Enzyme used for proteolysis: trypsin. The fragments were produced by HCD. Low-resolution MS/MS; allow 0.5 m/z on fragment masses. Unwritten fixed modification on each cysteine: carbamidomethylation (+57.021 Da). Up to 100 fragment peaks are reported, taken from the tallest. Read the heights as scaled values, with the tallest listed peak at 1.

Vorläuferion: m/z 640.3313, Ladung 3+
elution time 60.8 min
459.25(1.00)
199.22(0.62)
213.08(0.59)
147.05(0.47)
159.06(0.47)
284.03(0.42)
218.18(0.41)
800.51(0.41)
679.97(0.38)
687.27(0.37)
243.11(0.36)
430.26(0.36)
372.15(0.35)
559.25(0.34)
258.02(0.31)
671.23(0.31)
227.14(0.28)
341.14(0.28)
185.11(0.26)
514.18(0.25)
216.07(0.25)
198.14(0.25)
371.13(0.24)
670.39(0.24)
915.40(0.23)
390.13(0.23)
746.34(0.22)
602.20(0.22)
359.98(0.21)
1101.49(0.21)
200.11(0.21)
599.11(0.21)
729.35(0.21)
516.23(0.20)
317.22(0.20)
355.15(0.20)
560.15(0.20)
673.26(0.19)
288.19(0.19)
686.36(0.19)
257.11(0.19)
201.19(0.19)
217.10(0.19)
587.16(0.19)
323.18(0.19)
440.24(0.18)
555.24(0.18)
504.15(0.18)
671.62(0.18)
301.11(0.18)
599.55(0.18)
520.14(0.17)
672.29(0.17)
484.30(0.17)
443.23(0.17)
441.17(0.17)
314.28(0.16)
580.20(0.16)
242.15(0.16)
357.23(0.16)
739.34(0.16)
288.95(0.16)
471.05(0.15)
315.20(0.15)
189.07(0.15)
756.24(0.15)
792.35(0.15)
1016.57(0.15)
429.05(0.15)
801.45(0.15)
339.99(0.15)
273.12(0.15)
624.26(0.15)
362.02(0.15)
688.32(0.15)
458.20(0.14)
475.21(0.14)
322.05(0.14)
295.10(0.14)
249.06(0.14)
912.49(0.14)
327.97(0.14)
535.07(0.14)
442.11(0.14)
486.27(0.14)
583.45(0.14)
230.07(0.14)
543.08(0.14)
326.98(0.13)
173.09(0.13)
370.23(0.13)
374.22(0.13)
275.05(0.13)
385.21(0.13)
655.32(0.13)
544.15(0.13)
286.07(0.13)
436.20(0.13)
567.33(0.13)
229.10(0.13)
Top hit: no reliable match
Observed mass: 1917.972 Da